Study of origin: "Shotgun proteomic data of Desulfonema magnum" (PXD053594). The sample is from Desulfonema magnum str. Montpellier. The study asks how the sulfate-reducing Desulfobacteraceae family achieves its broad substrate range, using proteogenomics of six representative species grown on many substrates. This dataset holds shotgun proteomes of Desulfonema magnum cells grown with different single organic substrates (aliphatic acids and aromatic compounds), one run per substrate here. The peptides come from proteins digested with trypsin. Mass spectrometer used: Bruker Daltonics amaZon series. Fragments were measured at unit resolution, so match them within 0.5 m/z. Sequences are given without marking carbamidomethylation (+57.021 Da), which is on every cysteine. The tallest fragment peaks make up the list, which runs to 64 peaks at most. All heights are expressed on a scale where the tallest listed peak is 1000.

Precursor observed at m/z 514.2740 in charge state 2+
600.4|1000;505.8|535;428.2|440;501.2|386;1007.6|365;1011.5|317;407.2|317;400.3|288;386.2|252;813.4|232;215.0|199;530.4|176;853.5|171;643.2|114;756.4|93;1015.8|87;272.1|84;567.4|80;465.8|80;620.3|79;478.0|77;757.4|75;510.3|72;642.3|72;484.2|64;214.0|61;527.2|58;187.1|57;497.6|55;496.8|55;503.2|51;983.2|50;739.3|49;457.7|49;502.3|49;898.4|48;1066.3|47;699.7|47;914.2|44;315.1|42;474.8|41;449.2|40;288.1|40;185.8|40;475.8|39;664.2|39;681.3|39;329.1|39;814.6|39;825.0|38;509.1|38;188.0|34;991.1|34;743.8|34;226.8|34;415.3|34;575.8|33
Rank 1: ITNVVDNPR - 99%
Chemical formula: C43H74N14O15; Monoisotopic mass: 1026.5458 Da; Mass error: -12.0 ppm; Matched intensity: 57%; Backbone bonds with an ion: 8 of 8; Species: Desulfonema magnum; Order not fixed by the main ion series: none
Fragment assignments: 600.4 y5 | 428.2 b4 | 501.2 y4 | 407.2 y7++ | 400.3 a4 | 386.2 y3 | 813.4 y7 | 215.0 b2 | 853.5 b8 | 756.4 b7 | 272.1 y2 | 510.3 b5-NH3 | 642.3 b6 | 484.2 y4-NH3 | 527.2 b5 | 187.1 a2 | 739.3 b7-NH3 | 457.7 y8++ | 502.3 y4 isotope | 681.3 y6-H2O | 329.1 b3 | 814.6 y7 isotope